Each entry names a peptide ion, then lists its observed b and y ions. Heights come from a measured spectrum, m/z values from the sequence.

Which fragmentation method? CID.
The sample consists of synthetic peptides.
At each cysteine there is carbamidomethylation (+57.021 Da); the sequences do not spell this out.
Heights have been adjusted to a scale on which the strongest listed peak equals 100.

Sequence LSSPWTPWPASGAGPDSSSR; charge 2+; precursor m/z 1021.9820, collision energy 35
Mz=349.183 rel_int=1 ann=y3
Mz=385.208 rel_int=3 ann=b4
Mz=436.215 rel_int=8 ann=y4
Mz=496.226 rel_int=1 ann=y11++
Mz=551.242 rel_int=1 ann=y5
Mz=571.287 rel_int=4 ann=b5
Mz=648.295 rel_int=5 ann=y6
Mz=672.335 rel_int=8 ann=b6
Mz=686.318 rel_int=4 ann=y14++
Mz=705.316 rel_int=15 ann=y7
Mz=736.842 rel_int=12 ann=y15++
Mz=769.388 rel_int=1 ann=b7
Mz=776.353 rel_int=5 ann=y8
Mz=833.375 rel_int=14 ann=y9
Mz=920.407 rel_int=18 ann=y10
Mz=921.924 rel_int=25 ann=y18++
Mz=955.467 rel_int=20 ann=b8
Mz=965.440 rel_int=2 ann=y19++
Mz=991.444 rel_int=6 ann=y11
Mz=1052.520 rel_int=1 ann=b9
Mz=1088.497 rel_int=72 ann=y12
Mz=1123.557 rel_int=6 ann=b10
Mz=1210.589 rel_int=5 ann=b11
Mz=1267.611 rel_int=2 ann=b12
Mz=1274.576 rel_int=5 ann=y13
Mz=1338.648 rel_int=6 ann=b13
Mz=1371.629 rel_int=100 ann=y14
Mz=1395.669 rel_int=2 ann=b14
Mz=1472.676 rel_int=17 ann=y15
Mz=1492.722 rel_int=1 ann=b15
Mz=1607.749 rel_int=4 ann=b16
Mz=1658.756 rel_int=1 ann=y16
Mz=1694.781 rel_int=1 ann=b17
Mz=1755.808 rel_int=1 ann=y17
Mz=1781.813 rel_int=1 ann=b18
Mz=1842.841 rel_int=1 ann=y18
Mz=1868.845 rel_int=1 ann=b19

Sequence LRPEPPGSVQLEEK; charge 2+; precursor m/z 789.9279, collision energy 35
Mz=270.192 rel_int=20 ann=b2
Mz=276.155 rel_int=9 ann=y2
Mz=367.245 rel_int=7 ann=b3
Mz=374.211 rel_int=3 ann=b7++
Mz=405.198 rel_int=4 ann=y3
Mz=417.727 rel_int=7 ann=b8++
Mz=445.235 rel_int=4 ann=y8++
Mz=467.261 rel_int=4 ann=b9++
Mz=496.288 rel_int=81 ann=b4
Mz=518.282 rel_int=15 ann=y4
Mz=531.291 rel_int=13 ann=b10++
Mz=542.288 rel_int=15 ann=y10++
Mz=593.341 rel_int=9 ann=b5
Mz=646.341 rel_int=10 ann=y5
Mz=655.335 rel_int=31 ann=y12++
Mz=690.393 rel_int=7 ann=b6
Mz=716.875 rel_int=19 ann=b13++
Mz=733.386 rel_int=9 ann=y13++
Mz=745.409 rel_int=16 ann=y6
Mz=747.415 rel_int=10 ann=b7
Mz=832.441 rel_int=4 ann=y7
Mz=834.447 rel_int=6 ann=b8
Mz=889.463 rel_int=5 ann=y8
Mz=933.515 rel_int=22 ann=b9
Mz=986.515 rel_int=7 ann=y9
Mz=1061.574 rel_int=40 ann=b10
Mz=1083.568 rel_int=100 ann=y10
Mz=1174.658 rel_int=30 ann=b11
Mz=1303.700 rel_int=59 ann=b12
Mz=1309.663 rel_int=43 ann=y12
Mz=1432.743 rel_int=21 ann=b13

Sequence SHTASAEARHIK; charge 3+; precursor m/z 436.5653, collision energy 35
Mz=147.113 rel_int=6 ann=y1
Mz=199.095 rel_int=1 ann=b4++
Mz=199.132 rel_int=1 ann=y3++
Mz=225.098 rel_int=42 ann=b2
Mz=260.197 rel_int=6 ann=y2
Mz=277.182 rel_int=1 ann=y4++
Mz=312.701 rel_int=68 ann=y5++
Mz=326.146 rel_int=7 ann=b3
Mz=377.222 rel_int=2 ann=y6++
Mz=378.170 rel_int=1 ann=b8++
Mz=397.183 rel_int=7 ann=b4
Mz=397.256 rel_int=7 ann=y3
Mz=412.741 rel_int=10 ann=y7++
Mz=456.220 rel_int=8 ann=b9++
Mz=456.257 rel_int=8 ann=y8++
Mz=484.215 rel_int=2 ann=b5
Mz=491.775 rel_int=39 ann=y9++
Mz=524.750 rel_int=16 ann=b10++
Mz=542.299 rel_int=100 ann=y10++
Mz=581.292 rel_int=19 ann=b11++
Mz=624.394 rel_int=3 ann=y5
Mz=684.295 rel_int=11 ann=b7
Mz=753.437 rel_int=1 ann=y6
Mz=755.332 rel_int=1 ann=b8
Mz=824.474 rel_int=3 ann=y7
Mz=911.433 rel_int=2 ann=b9
Mz=911.506 rel_int=2 ann=y8
Mz=1048.492 rel_int=1 ann=b10

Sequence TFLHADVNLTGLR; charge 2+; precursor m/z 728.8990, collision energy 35
Mz=249.123 rel_int=6 ann=b2
Mz=288.203 rel_int=1 ann=y2
Mz=337.203 rel_int=1 ann=y6++
Mz=343.169 rel_int=1 ann=b6++
Mz=345.224 rel_int=4 ann=y3
Mz=362.207 rel_int=2 ann=b3
Mz=444.251 rel_int=3 ann=y8++
Mz=446.272 rel_int=9 ann=y4
Mz=499.266 rel_int=22 ann=b4
Mz=506.267 rel_int=1 ann=b9++
Mz=548.299 rel_int=100 ann=y10++
Mz=559.356 rel_int=5 ann=y5
Mz=570.303 rel_int=18 ann=b5
Mz=585.301 rel_int=2 ann=b11++
Mz=604.841 rel_int=56 ann=y11++
Mz=673.399 rel_int=20 ann=y6
Mz=678.375 rel_int=7 ann=y12++
Mz=685.330 rel_int=17 ann=b6
Mz=772.468 rel_int=41 ann=y7
Mz=784.399 rel_int=11 ann=b7
Mz=887.495 rel_int=55 ann=y8
Mz=898.442 rel_int=4 ann=b8
Mz=958.532 rel_int=86 ann=y9
Mz=1011.526 rel_int=6 ann=b9
Mz=1095.591 rel_int=31 ann=y10
Mz=1112.573 rel_int=4 ann=b10
Mz=1169.595 rel_int=2 ann=b11
Mz=1208.675 rel_int=5 ann=y11
Mz=1282.679 rel_int=4 ann=b12
Mz=1355.743 rel_int=1 ann=y12

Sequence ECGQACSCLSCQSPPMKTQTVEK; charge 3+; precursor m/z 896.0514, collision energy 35
Mz=276.155 rel_int=1 ann=y2
Mz=290.081 rel_int=1 ann=b2
Mz=347.102 rel_int=1 ann=b3
Mz=375.224 rel_int=2 ann=y3
Mz=417.240 rel_int=2 ann=y7++
Mz=475.161 rel_int=2 ann=b4
Mz=476.271 rel_int=3 ann=y4
Mz=482.760 rel_int=1 ann=y8++
Mz=531.287 rel_int=6 ann=y9++
Mz=546.198 rel_int=5 ann=b5
Mz=579.813 rel_int=66 ann=y10++
Mz=604.330 rel_int=2 ann=y5
Mz=623.329 rel_int=18 ann=y11++
Mz=687.358 rel_int=4 ann=y12++
Mz=705.378 rel_int=7 ann=y6
Mz=706.228 rel_int=7 ann=b6
Mz=767.374 rel_int=14 ann=y13++
Mz=793.260 rel_int=4 ann=b7
Mz=810.890 rel_int=48 ann=y14++
Mz=833.473 rel_int=9 ann=y7
Mz=867.432 rel_int=28 ann=y15++
Mz=947.447 rel_int=29 ann=y16++
Mz=953.291 rel_int=2 ann=b8
Mz=964.513 rel_int=1 ann=y8
Mz=990.963 rel_int=71 ann=y17++
Mz=991.388 rel_int=71 ann=b17++
Mz=1061.566 rel_int=4 ann=y9
Mz=1066.375 rel_int=2 ann=b9
Mz=1070.978 rel_int=100 ann=y18++
Mz=1105.941 rel_int=1 ann=b19++
Mz=1106.497 rel_int=95 ann=y19++
Mz=1153.407 rel_int=1 ann=b10
Mz=1156.465 rel_int=1 ann=b20++
Mz=1158.619 rel_int=3 ann=y10
Mz=1199.037 rel_int=38 ann=y21++
Mz=1206.000 rel_int=1 ann=b21++
Mz=1270.521 rel_int=1 ann=b22++
Mz=1373.709 rel_int=1 ann=y12
Mz=1441.496 rel_int=1 ann=b12
Mz=1528.528 rel_int=3 ann=b13

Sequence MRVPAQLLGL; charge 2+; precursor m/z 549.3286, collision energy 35
Mz=189.123 rel_int=7 ann=y2
Mz=278.157 rel_int=1 ann=b5++
Mz=288.149 rel_int=3 ann=b2
Mz=302.207 rel_int=7 ann=y3
Mz=342.187 rel_int=1 ann=b6++
Mz=387.217 rel_int=9 ann=b3
Mz=398.729 rel_int=31 ann=b7++
Mz=415.292 rel_int=6 ann=y4
Mz=455.271 rel_int=100 ann=b8++
Mz=483.781 rel_int=55 ann=b9++
Mz=483.808 rel_int=55 ann=y9++
Mz=484.270 rel_int=17 ann=b4
Mz=543.350 rel_int=1 ann=y5
Mz=555.307 rel_int=1 ann=b5
Mz=614.387 rel_int=1 ann=y6
Mz=683.366 rel_int=9 ann=b6
Mz=711.440 rel_int=10 ann=y7
Mz=796.450 rel_int=28 ann=b7
Mz=810.508 rel_int=4 ann=y8
Mz=909.534 rel_int=24 ann=b8
Mz=966.555 rel_int=7 ann=b9
Mz=966.609 rel_int=7 ann=y9

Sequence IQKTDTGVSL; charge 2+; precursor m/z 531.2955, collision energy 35
Mz=219.134 rel_int=51 ann=y2
Mz=242.150 rel_int=33 ann=b2
Mz=318.202 rel_int=2 ann=y3
Mz=344.187 rel_int=1 ann=b6++
Mz=370.245 rel_int=5 ann=b3
Mz=375.224 rel_int=3 ann=y4
Mz=422.232 rel_int=17 ann=b8++
Mz=465.748 rel_int=65 ann=b9++
Mz=471.293 rel_int=4 ann=b4
Mz=474.753 rel_int=21 ann=y9++
Mz=476.271 rel_int=11 ann=y5
Mz=586.320 rel_int=9 ann=b5
Mz=591.298 rel_int=1 ann=y6
Mz=687.367 rel_int=10 ann=b6
Mz=692.346 rel_int=11 ann=y7
Mz=744.389 rel_int=4 ann=b7
Mz=820.441 rel_int=100 ann=y8
Mz=843.457 rel_int=87 ann=b8
Mz=930.489 rel_int=5 ann=b9
Mz=948.500 rel_int=12 ann=y9

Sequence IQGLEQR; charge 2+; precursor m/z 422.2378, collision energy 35
Mz=175.119 rel_int=1 ann=y1
Mz=242.150 rel_int=32 ann=b2
Mz=273.156 rel_int=1 ann=y4++
Mz=299.171 rel_int=3 ann=b3
Mz=301.666 rel_int=1 ann=y5++
Mz=303.178 rel_int=6 ann=y2
Mz=365.696 rel_int=12 ann=y6++
Mz=412.255 rel_int=4 ann=b4
Mz=432.220 rel_int=7 ann=y3
Mz=541.298 rel_int=3 ann=b5
Mz=545.304 rel_int=3 ann=y4
Mz=602.326 rel_int=100 ann=y5
Mz=669.357 rel_int=1 ann=b6
Mz=730.384 rel_int=4 ann=y6

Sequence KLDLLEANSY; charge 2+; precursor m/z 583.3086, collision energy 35
Mz=182.081 rel_int=18 ann=y1
Mz=242.186 rel_int=5 ann=b2
Mz=269.113 rel_int=34 ann=y2
Mz=292.194 rel_int=1 ann=b5++
Mz=357.213 rel_int=13 ann=b3
Mz=383.156 rel_int=18 ann=y3
Mz=392.234 rel_int=1 ann=b7++
Mz=449.256 rel_int=2 ann=b8++
Mz=454.193 rel_int=31 ann=y4
Mz=470.297 rel_int=36 ann=b4
Mz=492.772 rel_int=58 ann=b9++
Mz=583.236 rel_int=5 ann=y5
Mz=583.381 rel_int=5 ann=b5
Mz=696.320 rel_int=22 ann=y6
Mz=712.424 rel_int=100 ann=b6
Mz=783.461 rel_int=54 ann=b7
Mz=809.404 rel_int=7 ann=y7
Mz=897.504 rel_int=63 ann=b8
Mz=924.431 rel_int=5 ann=y8
Mz=984.536 rel_int=82 ann=b9
Mz=1037.515 rel_int=1 ann=y9

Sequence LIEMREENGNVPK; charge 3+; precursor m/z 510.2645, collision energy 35
Mz=147.113 rel_int=1 ann=y1
Mz=172.121 rel_int=1 ann=y3++
Mz=227.175 rel_int=6 ann=b2
Mz=229.142 rel_int=1 ann=y4++
Mz=244.166 rel_int=1 ann=y2
Mz=314.674 rel_int=1 ann=y6++
Mz=322.183 rel_int=1 ann=b5++
Mz=343.234 rel_int=1 ann=y3
Mz=356.218 rel_int=1 ann=b3
Mz=379.196 rel_int=1 ann=y7++
Mz=386.705 rel_int=1 ann=b6++
Mz=451.226 rel_int=1 ann=b7++
Mz=457.277 rel_int=1 ann=y4
Mz=487.258 rel_int=1 ann=b4
Mz=514.298 rel_int=1 ann=y5
Mz=521.767 rel_int=1 ann=y9++
Mz=536.758 rel_int=1 ann=b9++
Mz=587.288 rel_int=5 ann=y10++
Mz=593.780 rel_int=1 ann=b10++
Mz=628.341 rel_int=1 ann=y6
Mz=643.314 rel_int=5 ann=b11++
Mz=643.360 rel_int=5 ann=b5
Mz=651.809 rel_int=100 ann=y11++
Mz=708.351 rel_int=7 ann=y12++
Mz=757.384 rel_int=1 ann=y7
Mz=772.402 rel_int=1 ann=b6
Mz=886.427 rel_int=1 ann=y8
Mz=901.445 rel_int=1 ann=b7
Mz=1015.488 rel_int=1 ann=b8
Mz=1173.568 rel_int=1 ann=y10
Mz=1186.552 rel_int=1 ann=b10
Mz=1285.620 rel_int=1 ann=b11

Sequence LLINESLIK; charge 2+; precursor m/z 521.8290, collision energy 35
Mz=147.113 rel_int=1 ann=y1
Mz=227.175 rel_int=30 ann=b2
Mz=260.197 rel_int=2 ann=y2
Mz=295.181 rel_int=3 ann=y5++
Mz=340.259 rel_int=5 ann=b3
Mz=352.203 rel_int=1 ann=y6++
Mz=373.281 rel_int=2 ann=y3
Mz=408.745 rel_int=10 ann=y7++
Mz=454.302 rel_int=2 ann=b4
Mz=460.313 rel_int=4 ann=y4
Mz=465.287 rel_int=3 ann=y8++
Mz=583.345 rel_int=2 ann=b5
Mz=589.356 rel_int=5 ann=y5
Mz=670.377 rel_int=1 ann=b6
Mz=703.398 rel_int=32 ann=y6
Mz=783.461 rel_int=2 ann=b7
Mz=816.483 rel_int=100 ann=y7
Mz=896.545 rel_int=5 ann=b8
Mz=929.567 rel_int=4 ann=y8